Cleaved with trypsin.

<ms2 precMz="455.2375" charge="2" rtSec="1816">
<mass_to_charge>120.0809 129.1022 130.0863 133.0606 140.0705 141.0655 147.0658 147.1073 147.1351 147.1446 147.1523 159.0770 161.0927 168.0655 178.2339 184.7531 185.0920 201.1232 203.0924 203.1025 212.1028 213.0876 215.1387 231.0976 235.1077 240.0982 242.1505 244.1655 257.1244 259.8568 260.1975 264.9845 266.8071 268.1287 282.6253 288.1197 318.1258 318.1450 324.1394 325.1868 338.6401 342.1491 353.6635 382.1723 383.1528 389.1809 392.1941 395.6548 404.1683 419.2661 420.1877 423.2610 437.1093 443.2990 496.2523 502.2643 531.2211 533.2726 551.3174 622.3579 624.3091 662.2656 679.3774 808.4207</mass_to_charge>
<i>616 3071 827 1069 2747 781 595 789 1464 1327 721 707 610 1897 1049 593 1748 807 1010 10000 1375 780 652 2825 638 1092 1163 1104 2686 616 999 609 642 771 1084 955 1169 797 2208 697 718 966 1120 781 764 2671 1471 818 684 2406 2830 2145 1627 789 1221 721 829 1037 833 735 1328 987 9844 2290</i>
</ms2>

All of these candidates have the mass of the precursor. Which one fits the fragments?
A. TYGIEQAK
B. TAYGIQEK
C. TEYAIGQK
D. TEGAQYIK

Option D, TEGAQYIK.

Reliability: confident, 99%
Fragment assignments: 129.1022 (y1-H2O); 130.0863 (y1-NH3); 203.1025 (a2); 213.0876 (b2-H2O); 231.0976 (b2); 257.1244 (int. GAQ); 260.1975 (y2); 288.1197 (b3); 420.1877 (int. GAQY); 423.2610 (y3); 551.3174 (y4); 622.3579 (y5); 679.3774 (y6); 808.4207 (y7)